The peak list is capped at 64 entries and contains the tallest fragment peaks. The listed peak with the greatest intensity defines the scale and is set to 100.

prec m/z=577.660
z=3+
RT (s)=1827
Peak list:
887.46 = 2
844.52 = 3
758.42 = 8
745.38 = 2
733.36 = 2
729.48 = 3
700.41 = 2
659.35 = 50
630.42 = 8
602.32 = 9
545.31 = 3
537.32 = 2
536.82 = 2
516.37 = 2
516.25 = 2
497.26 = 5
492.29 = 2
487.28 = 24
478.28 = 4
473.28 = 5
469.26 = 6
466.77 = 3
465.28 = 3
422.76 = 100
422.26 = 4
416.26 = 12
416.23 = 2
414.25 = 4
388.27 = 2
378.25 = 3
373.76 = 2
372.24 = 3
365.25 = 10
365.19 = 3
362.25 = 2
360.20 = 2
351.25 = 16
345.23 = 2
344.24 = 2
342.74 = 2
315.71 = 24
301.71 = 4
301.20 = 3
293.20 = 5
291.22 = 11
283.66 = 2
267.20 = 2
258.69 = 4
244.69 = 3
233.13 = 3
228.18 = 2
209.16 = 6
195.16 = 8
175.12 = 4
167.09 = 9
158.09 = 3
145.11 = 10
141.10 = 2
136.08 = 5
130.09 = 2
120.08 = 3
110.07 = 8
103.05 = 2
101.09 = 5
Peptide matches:
1. [iTRAQ4plex]-K[iTRAQ4plex]VNVDEVGGEALGR [0.99]
Mods: an iTRAQ 4-plex tag on the N-terminus and an iTRAQ 4-plex tag on K1; Molecular formula: C68[13C]6H127N21[15N]2O24; Intensity explained: 66%; Cleavages seen: 12 of 13; From protein: Hemoglobin subunit beta (HBB, P68871); Position in protein: 18-31; Species: Homo sapiens; Precursor neutral mass: 1729.958 Da; Termini: one end was not made by the enzyme
Peak assignments: 175.12 = y1; 345.23 = y3; 416.26 = y4; 545.31 = y5; 602.32 = y6; 659.35 = y7; 758.42 = y8; 887.46 = y9; 209.16 = b1(2+); 516.37 = b2; 258.69 = b2(2+); 630.42 = b3; 315.71 = b3(2+); 729.48 = b4; 365.25 = b4(2+); 844.52 = b5; 422.76 = b5(2+); 487.28 = b6(2+); 536.82 = b7(2+); 158.09 = y1-17; 414.25 = b5-17(2+); 478.28 = b6-18(2+); 145.11 = whole tag; 537.32 = b7(2+)+i

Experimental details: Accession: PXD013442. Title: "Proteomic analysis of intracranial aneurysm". Sample organism: Homo sapiens. The study examines the proteomic basis of intracranial aneurysm formation, rupture and subsequent cerebral vasospasm. Pooled brain vessel tissue and serum from three patient subgroups with intracranial aneurysm and a control group without cerebrovascular disorder were compared by iTRAQ labelling, with each run holding all four groups. Proteolysis: trypsin. Precursors were fragmented using HCD; instrument: LTQ Orbitrap.